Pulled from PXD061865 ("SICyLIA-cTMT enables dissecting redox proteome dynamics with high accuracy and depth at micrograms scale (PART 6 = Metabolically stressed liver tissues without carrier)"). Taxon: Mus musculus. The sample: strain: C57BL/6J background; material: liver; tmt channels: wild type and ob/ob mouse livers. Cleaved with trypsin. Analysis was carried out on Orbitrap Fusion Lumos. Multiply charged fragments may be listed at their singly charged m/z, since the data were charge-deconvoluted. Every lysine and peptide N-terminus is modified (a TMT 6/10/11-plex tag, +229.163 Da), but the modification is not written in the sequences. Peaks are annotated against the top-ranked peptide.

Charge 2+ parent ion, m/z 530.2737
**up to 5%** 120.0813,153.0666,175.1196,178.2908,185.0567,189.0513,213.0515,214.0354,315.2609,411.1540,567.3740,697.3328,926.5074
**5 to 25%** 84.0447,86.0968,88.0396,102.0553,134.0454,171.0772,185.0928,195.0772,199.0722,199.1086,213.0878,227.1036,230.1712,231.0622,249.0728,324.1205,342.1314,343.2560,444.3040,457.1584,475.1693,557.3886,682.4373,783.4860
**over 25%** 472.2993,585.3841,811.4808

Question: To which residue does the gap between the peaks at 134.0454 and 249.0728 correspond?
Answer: Spacing 115.0274 -> aspartate (D), residue mass 115.0269.

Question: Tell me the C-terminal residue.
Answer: Aspartate (D).

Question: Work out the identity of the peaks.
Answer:
84.0447 Imm-E-H2O
86.0968 Imm-L/I
88.0396 Imm-D
102.0553 Imm-E
134.0454 y(1)
199.1086 internal-PE-CO
227.1036 internal-PE
230.1712 cleaved tag
231.0622 y(2)-H2O
249.0728 y(2)
315.2609 a(1)
324.1205 internal-PED-H2O
342.1314 internal-PED
343.2560 b(1)
444.3040 a(2)
457.1584 y(4)-H2O
472.2993 b(2)
475.1693 y(4)
557.3886 a(3)
567.3740 b(3)-H2O
585.3841 b(3)
682.4373 b(4)
783.4860 a(5)
811.4808 b(5)
926.5074 b(6)

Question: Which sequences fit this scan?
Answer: IQ(deam)LPEDD, probability 0.99